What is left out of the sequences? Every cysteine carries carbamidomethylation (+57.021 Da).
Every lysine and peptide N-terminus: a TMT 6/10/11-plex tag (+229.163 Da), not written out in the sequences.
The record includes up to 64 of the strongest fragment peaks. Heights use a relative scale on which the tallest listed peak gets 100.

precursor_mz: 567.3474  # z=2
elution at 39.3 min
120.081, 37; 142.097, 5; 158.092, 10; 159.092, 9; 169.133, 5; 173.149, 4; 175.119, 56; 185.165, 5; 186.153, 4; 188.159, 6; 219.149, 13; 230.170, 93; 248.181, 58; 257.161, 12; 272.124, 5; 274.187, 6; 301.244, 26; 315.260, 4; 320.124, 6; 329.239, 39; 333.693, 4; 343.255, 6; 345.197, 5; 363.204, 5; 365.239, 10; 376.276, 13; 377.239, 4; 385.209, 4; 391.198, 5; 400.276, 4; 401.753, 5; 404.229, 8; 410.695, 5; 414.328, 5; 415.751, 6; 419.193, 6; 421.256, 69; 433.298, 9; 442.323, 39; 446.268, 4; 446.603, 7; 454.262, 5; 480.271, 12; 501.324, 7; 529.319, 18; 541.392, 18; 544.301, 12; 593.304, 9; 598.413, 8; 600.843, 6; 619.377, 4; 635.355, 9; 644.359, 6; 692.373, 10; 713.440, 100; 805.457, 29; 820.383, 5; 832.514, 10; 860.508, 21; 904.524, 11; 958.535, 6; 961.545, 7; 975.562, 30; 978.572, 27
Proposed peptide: VLVGDFVR
Probability correct: 99%
Modifications: only the fixed ones
Molecular formula: C50[13C]4H89N12[15N]O13
Calculated monoisotopic mass: 1132.6807 Da
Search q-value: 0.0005
Ions assigned: 120.081 -> imm F; 158.092 -> y(1)-NH3; 175.119 -> y(1); 230.170 -> cleaved tag; 257.161 -> y(2)-NH3; 272.124 -> internal VGD; 274.187 -> y(2); 301.244 -> a(1); 320.124 -> internal GDF; 329.239 -> b(1); 385.209 -> internal LVGD; 404.229 -> y(3)-NH3; 414.328 -> a(2); 419.193 -> internal VGDF; 421.256 -> y(3); 442.323 -> b(2); 541.392 -> b(3); 593.304 -> y(5); 598.413 -> b(4); 692.373 -> y(6); 713.440 -> b(5); 805.457 -> y(7); 832.514 -> a(6); 860.508 -> b(6)

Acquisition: The sample was prepared from Rattus norvegicus. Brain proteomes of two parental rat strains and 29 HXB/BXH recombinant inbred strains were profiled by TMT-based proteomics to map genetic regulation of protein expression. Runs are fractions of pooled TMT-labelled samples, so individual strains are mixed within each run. Conditions of this sample: material: whole brain. Proteolytic enzyme: trypsin. Instrument: Orbitrap Fusion (fragmentation by HCD).